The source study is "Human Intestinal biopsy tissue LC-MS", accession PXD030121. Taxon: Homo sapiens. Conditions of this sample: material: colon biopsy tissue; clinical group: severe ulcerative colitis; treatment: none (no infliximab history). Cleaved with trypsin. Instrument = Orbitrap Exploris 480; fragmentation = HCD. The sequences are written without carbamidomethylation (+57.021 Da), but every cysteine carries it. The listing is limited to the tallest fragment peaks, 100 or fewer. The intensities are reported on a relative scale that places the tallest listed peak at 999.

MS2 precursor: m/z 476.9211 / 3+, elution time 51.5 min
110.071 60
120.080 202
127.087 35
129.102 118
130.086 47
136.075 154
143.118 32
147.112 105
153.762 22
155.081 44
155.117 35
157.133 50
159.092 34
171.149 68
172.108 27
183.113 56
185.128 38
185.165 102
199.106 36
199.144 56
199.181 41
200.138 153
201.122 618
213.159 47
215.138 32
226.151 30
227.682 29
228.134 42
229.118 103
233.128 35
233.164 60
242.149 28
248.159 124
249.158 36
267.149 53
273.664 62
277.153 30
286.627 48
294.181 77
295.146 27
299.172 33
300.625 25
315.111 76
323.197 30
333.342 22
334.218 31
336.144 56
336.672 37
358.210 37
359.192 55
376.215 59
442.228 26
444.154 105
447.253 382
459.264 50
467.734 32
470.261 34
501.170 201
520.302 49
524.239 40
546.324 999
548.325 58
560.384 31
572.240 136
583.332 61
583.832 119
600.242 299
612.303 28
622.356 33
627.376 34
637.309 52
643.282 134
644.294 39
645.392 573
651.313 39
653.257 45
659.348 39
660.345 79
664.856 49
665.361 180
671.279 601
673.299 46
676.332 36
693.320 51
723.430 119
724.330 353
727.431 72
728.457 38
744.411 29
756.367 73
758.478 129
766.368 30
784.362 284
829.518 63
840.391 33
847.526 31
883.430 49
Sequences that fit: {"PGCEGVALVVAQTK": "99%"}
PTMs: only the fixed ones; Monoisotopic mass: 1427.7443 Da; Mass error: -1.9 ppm; Intensity explained: 55%; Bonds covered: 12 of 13; Source protein: IgGFc-binding protein (FCGBP, Q9Y6R7); Protein positions: 352-365; Measured neutral mass: 1427.741 Da; Cleavage: one end was not made by the enzyme; Residues the ladder does not order: P1-G2
Matched peaks: {"127.087": "a2", "129.102": "y1-H2O", "130.086": "y1-NH3", "147.112": "y1", "155.081": "b2", "157.133": "int. AL-CO", "171.149": "int. VV-CO", "185.128": "int. AL", "185.165": "int. LV-CO", "199.144": "int. VV", "213.159": "int. LV", "228.134": "int. GVA", "248.159": "y2", "273.664": "y5(2+)", "299.172": "int. VAQ", "315.111": "b3", "323.197": "y6(2+)", "358.210": "y3-H2O", "359.192": "y3-NH3", "376.215": "y3", "444.154": "b4", "447.253": "y4", "501.170": "b5", "546.324": "y5", "600.242": "b6", "627.376": "y6-H2O", "643.282": "a7", "645.392": "y6", "671.279": "b7", "756.367": "a8", "758.478": "y7", "784.362": "b8", "829.518": "y8", "883.430": "b9"}